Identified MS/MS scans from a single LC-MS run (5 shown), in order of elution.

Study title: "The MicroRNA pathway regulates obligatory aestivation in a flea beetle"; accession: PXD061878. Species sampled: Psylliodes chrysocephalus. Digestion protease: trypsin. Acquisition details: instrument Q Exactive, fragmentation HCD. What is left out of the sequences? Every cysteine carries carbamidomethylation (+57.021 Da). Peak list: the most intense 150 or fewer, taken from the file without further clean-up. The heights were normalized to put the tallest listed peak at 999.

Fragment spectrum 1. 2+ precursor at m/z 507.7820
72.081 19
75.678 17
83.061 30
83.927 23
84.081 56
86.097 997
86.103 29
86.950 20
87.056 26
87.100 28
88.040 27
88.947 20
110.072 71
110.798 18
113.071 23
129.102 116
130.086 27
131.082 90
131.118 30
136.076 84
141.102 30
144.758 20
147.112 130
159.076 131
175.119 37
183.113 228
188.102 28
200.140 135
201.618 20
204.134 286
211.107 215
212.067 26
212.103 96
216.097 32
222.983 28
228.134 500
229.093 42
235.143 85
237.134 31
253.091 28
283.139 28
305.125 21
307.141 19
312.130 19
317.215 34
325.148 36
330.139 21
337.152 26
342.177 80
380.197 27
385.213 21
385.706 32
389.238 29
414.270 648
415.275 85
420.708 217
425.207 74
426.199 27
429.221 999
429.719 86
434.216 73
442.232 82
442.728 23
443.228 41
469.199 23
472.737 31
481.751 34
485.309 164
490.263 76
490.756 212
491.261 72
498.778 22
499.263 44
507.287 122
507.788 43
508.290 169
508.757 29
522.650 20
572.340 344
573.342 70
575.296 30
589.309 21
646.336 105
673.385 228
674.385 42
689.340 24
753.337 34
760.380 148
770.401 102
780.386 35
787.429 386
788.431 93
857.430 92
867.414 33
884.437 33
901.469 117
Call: LNNTSAPLGK 0.99
Modified residues: none
Share of listed intensity explained: 58%
Cleavages seen: 9 of 9
Measured neutral mass: 1013.549 Da
Assignments: [(84.081, "immonium K-NH3"), (86.097, "immonium L/I"), (87.056, "immonium N"), (129.102, "y1-H2O"), (130.086, "y1-NH3"), (131.082, "internal SA-CO"), (147.112, "y1"), (159.076, "internal SA"), (188.102, "internal NT-CO"), (200.140, "a2"), (204.134, "y2"), (211.107, "b2-NH3"), (216.097, "internal NT"), (228.134, "b2"), (229.093, "internal NN"), (312.130, "internal NNT-H2O"), (317.215, "y3"), (325.148, "b3-NH3"), (330.139, "internal NNT"), (342.177, "b3"), (385.213, "y8-H2O^2"), (385.706, "y8-NH3^2"), (414.270, "y4"), (415.275, "y4+i"), (426.199, "b4-NH3"), (442.232, "y9-H2O^2"), (442.728, "y9-NH3^2"), (443.228, "b4"), (485.309, "y5"), (498.778, "p-H2O^2"), (499.263, "p-NH3^2"), (572.340, "y6"), (573.342, "y6+i"), (673.385, "y7"), (674.385, "y7+i"), (770.401, "y8-NH3"), (787.429, "y8"), (788.431, "y8+i"), (884.437, "y9-NH3"), (901.469, "y9")]

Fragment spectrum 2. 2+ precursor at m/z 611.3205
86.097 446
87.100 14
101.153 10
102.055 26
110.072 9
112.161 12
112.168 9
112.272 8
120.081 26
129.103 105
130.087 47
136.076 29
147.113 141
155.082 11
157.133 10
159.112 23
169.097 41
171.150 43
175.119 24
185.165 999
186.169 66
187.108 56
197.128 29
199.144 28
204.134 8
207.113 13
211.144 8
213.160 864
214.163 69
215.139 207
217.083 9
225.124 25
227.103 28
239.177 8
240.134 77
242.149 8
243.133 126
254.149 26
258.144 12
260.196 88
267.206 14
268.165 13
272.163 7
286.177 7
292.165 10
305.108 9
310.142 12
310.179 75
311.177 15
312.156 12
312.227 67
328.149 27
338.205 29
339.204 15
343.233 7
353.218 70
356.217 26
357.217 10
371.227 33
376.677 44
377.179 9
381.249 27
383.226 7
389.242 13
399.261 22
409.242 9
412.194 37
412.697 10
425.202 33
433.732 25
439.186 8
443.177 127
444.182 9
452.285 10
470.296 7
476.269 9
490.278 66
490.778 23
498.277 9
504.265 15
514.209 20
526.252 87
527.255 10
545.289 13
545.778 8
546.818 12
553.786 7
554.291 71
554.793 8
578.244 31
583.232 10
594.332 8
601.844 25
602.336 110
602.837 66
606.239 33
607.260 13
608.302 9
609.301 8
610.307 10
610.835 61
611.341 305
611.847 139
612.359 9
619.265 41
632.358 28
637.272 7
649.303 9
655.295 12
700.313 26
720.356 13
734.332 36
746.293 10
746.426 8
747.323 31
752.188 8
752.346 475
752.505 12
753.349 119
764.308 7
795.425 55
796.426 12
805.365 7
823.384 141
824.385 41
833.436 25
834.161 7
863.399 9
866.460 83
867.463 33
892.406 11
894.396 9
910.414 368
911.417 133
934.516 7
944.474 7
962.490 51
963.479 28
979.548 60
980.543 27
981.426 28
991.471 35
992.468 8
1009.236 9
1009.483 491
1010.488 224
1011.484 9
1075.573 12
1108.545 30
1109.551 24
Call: IVVSAPETDYK 0.99
Modified residues: none
Share of listed intensity explained: 69%
Cleavages seen: 10 of 10
Measured neutral mass: 1220.626 Da
Assignments: [(86.097, "immonium L/I"), (87.100, "immonium L/I+i"), (102.055, "immonium E"), (129.103, "y1-H2O"), (130.087, "y1-NH3"), (136.076, "immonium Y"), (147.113, "y1"), (159.112, "internal VS-CO"), (169.097, "internal AP"), (171.150, "internal VV-CO"), (185.165, "a2"), (186.169, "a2+i"), (187.108, "internal VS"), (199.144, "internal VV"), (213.160, "b2"), (214.163, "b2+i"), (217.083, "internal TD"), (227.103, "internal PE"), (240.134, "internal VSA-H2O"), (258.144, "internal VSA"), (268.165, "internal VVS-H2O"), (286.177, "internal VVS"), (292.165, "y2-H2O"), (310.179, "y2"), (312.227, "b3"), (328.149, "y5^2"), (376.677, "y6^2"), (377.179, "y6^2+i"), (381.249, "b4-H2O"), (399.261, "b4"), (412.194, "y7^2"), (412.697, "y7^2+i"), (425.202, "y3"), (443.177, "internal PETD"), (444.182, "internal PETD+i"), (452.285, "b5-H2O"), (470.296, "b5"), (526.252, "y4"), (527.255, "y4+i"), (545.778, "y10-H2O^2"), (606.239, "internal PETDY"), (655.295, "y5"), (734.332, "y6-H2O"), (752.346, "y6"), (753.349, "y6+i"), (805.365, "y7-H2O"), (823.384, "y7"), (824.385, "y7+i"), (892.406, "y8-H2O"), (910.414, "y8"), (911.417, "y8+i"), (991.471, "y9-H2O"), (992.468, "y9-H2O+i"), (1009.483, "y9"), (1010.488, "y9+i"), (1011.484, "y9+2i"), (1108.545, "y10"), (1109.551, "y10+i")]
Apparently also in the isolation window: ELSFQAEEDR, charge 2, m/z 612.28; its peaks: y1 175.119, b2 243.133, y5 619.265, y6 747.323, y7 894.396, y8 981.426

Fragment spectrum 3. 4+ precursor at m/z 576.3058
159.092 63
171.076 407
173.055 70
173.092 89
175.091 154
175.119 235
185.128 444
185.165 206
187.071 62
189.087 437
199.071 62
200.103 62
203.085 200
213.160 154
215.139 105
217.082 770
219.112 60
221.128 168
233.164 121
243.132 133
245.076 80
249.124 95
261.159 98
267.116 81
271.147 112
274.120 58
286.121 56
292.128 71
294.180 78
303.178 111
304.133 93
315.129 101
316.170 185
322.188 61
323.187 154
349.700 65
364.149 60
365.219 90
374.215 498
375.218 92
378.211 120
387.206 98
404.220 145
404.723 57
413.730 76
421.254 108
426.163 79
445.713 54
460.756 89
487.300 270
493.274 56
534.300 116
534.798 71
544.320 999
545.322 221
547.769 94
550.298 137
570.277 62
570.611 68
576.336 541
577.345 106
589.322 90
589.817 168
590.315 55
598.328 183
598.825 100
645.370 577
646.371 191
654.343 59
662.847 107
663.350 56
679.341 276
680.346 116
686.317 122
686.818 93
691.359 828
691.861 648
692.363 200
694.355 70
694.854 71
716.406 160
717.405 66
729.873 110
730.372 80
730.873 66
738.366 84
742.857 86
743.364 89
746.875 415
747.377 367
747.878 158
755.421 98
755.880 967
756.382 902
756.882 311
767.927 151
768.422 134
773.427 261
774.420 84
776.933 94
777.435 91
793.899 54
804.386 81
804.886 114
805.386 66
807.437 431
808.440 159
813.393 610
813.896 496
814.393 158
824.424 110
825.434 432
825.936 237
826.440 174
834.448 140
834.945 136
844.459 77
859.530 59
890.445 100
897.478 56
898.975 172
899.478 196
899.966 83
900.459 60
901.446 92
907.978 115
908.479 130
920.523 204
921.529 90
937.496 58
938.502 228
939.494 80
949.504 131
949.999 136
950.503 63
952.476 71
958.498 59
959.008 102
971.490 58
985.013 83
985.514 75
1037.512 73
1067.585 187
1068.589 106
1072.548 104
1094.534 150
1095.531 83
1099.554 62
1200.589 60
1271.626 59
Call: IAMATFDSTRPPVAAGATGLAQR 0.99
Modified residues: none
Share of listed intensity explained: 36%
Cleavages seen: 17 of 22
Measured neutral mass: 2301.194 Da
Assignments: [(175.119, "y1"), (185.128, "b2"), (200.103, "internal AAG"), (274.120, "internal AMA"), (286.121, "internal MAT-H2O"), (294.180, "internal PPV"), (303.178, "y2"), (304.133, "internal MAT"), (316.170, "b3"), (323.187, "y6^2"), (349.700, "y7-H2O^2"), (364.149, "internal TFD"), (365.219, "internal PPVA"), (374.215, "y3"), (375.218, "y3+i"), (378.211, "y8-H2O^2"), (387.206, "b4"), (413.730, "y9-H2O^2"), (487.300, "y4"), (493.274, "internal PPVAAG"), (544.320, "y5"), (545.322, "y5+i"), (547.769, "b10^2"), (645.370, "y6"), (646.371, "y6+i"), (694.355, "b13^2"), (694.854, "b13^2+i"), (716.406, "y7"), (717.405, "y7+i"), (729.873, "b14^2"), (730.372, "b14^2+i"), (730.873, "b14^2+2i"), (755.421, "y8-H2O"), (767.927, "y16-H2O^2"), (768.422, "y16-H2O^2+i"), (773.427, "y8"), (776.933, "y16^2"), (777.435, "y16^2+i"), (793.899, "b16^2"), (825.434, "y17-H2O^2"), (825.936, "y17-H2O^2+i"), (826.440, "y17-H2O^2+2i"), (834.448, "y17^2"), (834.945, "y17^2+i"), (844.459, "y9"), (898.975, "y18-H2O^2"), (899.478, "y18-H2O^2+i"), (907.978, "y18^2"), (908.479, "y18^2+i"), (949.504, "y19-H2O^2"), (949.999, "y19-H2O^2+i"), (950.503, "y19-H2O^2+2i"), (958.498, "y19^2"), (959.008, "y19^2+i"), (985.013, "y20-H2O^2"), (985.514, "y20-H2O^2+i"), (1094.534, "b10"), (1095.531, "b10+i")]
Apparently also in the isolation window: TDEGEQFIKEEVFR, charge 3, m/z 576.28; its peaks: b2 217.082, y2 322.188, y3 421.254, y4 550.298, y5 679.341, y6 807.437, y7 920.523, y8 1067.585

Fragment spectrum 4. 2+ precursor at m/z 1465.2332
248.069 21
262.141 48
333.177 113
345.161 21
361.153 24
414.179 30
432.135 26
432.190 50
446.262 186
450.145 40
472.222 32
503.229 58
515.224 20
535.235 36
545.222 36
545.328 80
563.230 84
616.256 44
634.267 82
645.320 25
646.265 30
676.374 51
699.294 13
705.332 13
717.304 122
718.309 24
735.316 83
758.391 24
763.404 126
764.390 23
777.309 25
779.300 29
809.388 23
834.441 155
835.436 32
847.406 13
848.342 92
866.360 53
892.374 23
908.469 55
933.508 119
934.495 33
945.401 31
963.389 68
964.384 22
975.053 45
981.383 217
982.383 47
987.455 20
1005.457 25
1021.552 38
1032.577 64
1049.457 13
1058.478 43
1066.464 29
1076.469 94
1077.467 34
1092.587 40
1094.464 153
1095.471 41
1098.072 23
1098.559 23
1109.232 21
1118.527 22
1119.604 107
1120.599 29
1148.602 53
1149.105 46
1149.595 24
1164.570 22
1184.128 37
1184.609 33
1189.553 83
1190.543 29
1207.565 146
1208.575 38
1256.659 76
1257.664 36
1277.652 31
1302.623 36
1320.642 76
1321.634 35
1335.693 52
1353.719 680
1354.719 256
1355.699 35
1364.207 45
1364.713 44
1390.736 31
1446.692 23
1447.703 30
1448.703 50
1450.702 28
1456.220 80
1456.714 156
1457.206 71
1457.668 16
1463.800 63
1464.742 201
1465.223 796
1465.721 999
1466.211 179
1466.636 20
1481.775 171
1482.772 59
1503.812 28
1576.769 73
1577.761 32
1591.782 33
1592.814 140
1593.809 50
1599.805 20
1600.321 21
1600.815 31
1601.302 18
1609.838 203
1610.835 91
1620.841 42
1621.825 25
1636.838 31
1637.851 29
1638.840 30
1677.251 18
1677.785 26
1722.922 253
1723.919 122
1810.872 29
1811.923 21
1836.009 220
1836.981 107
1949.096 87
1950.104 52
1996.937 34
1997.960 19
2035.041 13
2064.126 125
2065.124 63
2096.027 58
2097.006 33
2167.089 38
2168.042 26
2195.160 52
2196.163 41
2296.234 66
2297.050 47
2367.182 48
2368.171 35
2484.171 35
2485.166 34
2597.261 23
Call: MASCLATMDILLQQPHSVVASMVLADK 0.99
Modified residues: only the fixed ones
Share of listed intensity explained: 64%
Cleavages seen: 23 of 26
Measured neutral mass: 2928.452 Da
Assignments: [(248.069, "internal SC"), (262.141, "y2"), (333.177, "y3"), (345.161, "internal CLA"), (361.153, "internal SCL"), (432.135, "b4-H2O"), (432.190, "internal ASCL"), (446.262, "y4"), (450.145, "b4"), (535.235, "a5"), (545.222, "b5-H2O"), (545.328, "y5"), (563.230, "b5"), (616.256, "b6-H2O"), (634.267, "b6"), (676.374, "y6"), (717.304, "b7-H2O"), (718.309, "b7-H2O+i"), (735.316, "b7"), (763.404, "y7"), (834.441, "y8"), (848.342, "b8-H2O"), (866.360, "b8"), (933.508, "y9"), (963.389, "b9-H2O"), (964.384, "b9-H2O+i"), (975.053, "y18^2"), (981.383, "b9"), (982.383, "b9+i"), (1032.577, "y10"), (1076.469, "b10-H2O"), (1077.467, "b10-H2O+i"), (1094.464, "b10"), (1095.471, "b10+i"), (1098.072, "y20^2"), (1119.604, "y11"), (1120.599, "y11+i"), (1148.602, "y21^2"), (1149.105, "y21^2+i"), (1184.128, "y22^2"), (1189.553, "b11-H2O"), (1207.565, "b11"), (1208.575, "b11+i"), (1256.659, "y12"), (1257.664, "y12+i"), (1302.623, "b12-H2O"), (1320.642, "b12"), (1335.693, "y13-H2O"), (1353.719, "y13"), (1354.719, "y13+i"), (1355.699, "y25-NH3^2"), (1364.207, "y25^2"), (1364.713, "y25^2+i"), (1390.736, "y26-H2O^2"), (1448.703, "b13"), (1456.220, "p-H2O^2"), (1456.714, "p-NH3^2"), (1457.206, "p-NH3^2+i"), (1481.775, "y14"), (1482.772, "y14+i"), (1576.769, "b14"), (1577.761, "b14+i"), (1592.814, "y15-NH3"), (1593.809, "y15-NH3+i"), (1609.838, "y15"), (1610.835, "y15+i"), (1722.922, "y16"), (1723.919, "y16+i"), (1810.872, "b16"), (1836.009, "y17"), (1949.096, "y18"), (1950.104, "y18+i"), (1996.937, "b18"), (2064.126, "y19"), (2065.124, "y19+i"), (2096.027, "b19"), (2167.089, "b20"), (2195.160, "y20"), (2196.163, "y20+i"), (2296.234, "y21"), (2367.182, "b22-H2O"), (2368.171, "b22-H2O+i"), (2484.171, "b23"), (2485.166, "b23+i"), (2597.261, "b24")]

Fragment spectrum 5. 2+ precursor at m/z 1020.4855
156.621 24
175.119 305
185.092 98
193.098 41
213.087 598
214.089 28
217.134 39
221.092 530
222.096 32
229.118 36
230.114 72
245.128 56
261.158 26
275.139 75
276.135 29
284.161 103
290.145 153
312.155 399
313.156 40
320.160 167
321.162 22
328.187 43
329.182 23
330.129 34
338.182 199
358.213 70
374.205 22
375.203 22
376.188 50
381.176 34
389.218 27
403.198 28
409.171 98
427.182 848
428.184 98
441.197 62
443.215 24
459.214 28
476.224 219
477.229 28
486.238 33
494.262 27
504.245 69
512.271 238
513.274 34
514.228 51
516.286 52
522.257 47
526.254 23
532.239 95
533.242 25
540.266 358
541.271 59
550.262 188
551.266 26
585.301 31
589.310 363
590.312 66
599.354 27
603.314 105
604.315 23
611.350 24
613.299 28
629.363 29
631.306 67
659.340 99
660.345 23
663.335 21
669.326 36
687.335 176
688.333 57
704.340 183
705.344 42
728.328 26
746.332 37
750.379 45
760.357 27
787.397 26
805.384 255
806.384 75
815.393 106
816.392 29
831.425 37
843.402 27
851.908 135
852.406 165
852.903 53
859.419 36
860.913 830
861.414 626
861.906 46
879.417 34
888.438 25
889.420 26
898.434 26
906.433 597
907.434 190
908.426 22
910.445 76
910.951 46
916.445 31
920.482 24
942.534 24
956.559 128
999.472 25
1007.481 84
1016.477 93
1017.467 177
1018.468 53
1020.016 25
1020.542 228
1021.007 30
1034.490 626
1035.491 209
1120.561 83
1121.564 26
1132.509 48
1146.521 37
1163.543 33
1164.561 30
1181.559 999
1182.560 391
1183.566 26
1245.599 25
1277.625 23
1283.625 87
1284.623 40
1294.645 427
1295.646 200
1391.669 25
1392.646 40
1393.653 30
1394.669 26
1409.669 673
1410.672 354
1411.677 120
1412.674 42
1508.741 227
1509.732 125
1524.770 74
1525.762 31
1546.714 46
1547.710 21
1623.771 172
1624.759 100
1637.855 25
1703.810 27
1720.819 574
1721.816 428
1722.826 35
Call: YGVPDVDLFQTTDLWDR 0.99
Modified residues: none
Share of listed intensity explained: 81%
Cleavages seen: 15 of 16
Measured neutral mass: 2038.956 Da
Assignments: [(175.119, "y1"), (185.092, "internal PD-CO"), (193.098, "a2"), (213.087, "internal PD"), (214.089, "internal PD+i"), (221.092, "b2"), (222.096, "b2+i"), (229.118, "internal DL"), (230.114, "internal QT"), (261.158, "internal LF"), (276.135, "internal FQ"), (290.145, "y2"), (312.155, "internal VPD"), (313.156, "internal VPD+i"), (320.160, "b3"), (321.162, "b3+i"), (328.187, "internal VDL"), (330.129, "internal DVD"), (376.188, "internal DLF"), (389.218, "internal LFQ"), (427.182, "internal PDVD"), (428.184, "internal PDVD+i"), (443.215, "internal DVDL"), (476.224, "y3"), (477.229, "y3+i"), (504.245, "a5"), (514.228, "b5-H2O"), (532.239, "b5"), (533.242, "b5+i"), (540.266, "internal PDVDL"), (541.271, "internal PDVDL+i"), (589.310, "y4"), (590.312, "y4+i"), (603.314, "a6"), (604.315, "a6+i"), (613.299, "b6-H2O"), (631.306, "b6"), (687.335, "internal PDVDLF"), (688.333, "internal PDVDLF+i"), (704.340, "y5"), (705.344, "y5+i"), (728.328, "b7-H2O"), (746.332, "b7"), (805.384, "y6"), (806.384, "y6+i"), (831.425, "a8"), (851.908, "y14-H2O^2"), (852.406, "y14-NH3^2"), (852.903, "y14-NH3^2+i"), (859.419, "b8"), (860.913, "y14^2"), (861.414, "y14^2+i"), (906.433, "y7"), (907.434, "y7+i"), (910.445, "y15^2"), (910.951, "y15^2+i"), (1016.477, "y8-H2O"), (1017.467, "y8-NH3"), (1018.468, "y8-NH3+i"), (1034.490, "y8"), (1035.491, "y8+i"), (1163.543, "y9-H2O"), (1181.559, "y9"), (1182.560, "y9+i"), (1183.566, "y9+2i"), (1277.625, "y10-NH3"), (1294.645, "y10"), (1295.646, "y10+i"), (1391.669, "y11-H2O"), (1392.646, "y11-NH3"), (1393.653, "y11-NH3+i"), (1409.669, "y11"), (1410.672, "y11+i"), (1411.677, "y11+2i"), (1412.674, "y11+3i"), (1508.741, "y12"), (1509.732, "y12+i"), (1623.771, "y13"), (1720.819, "y14"), (1721.816, "y14+i"), (1722.826, "y14+2i")]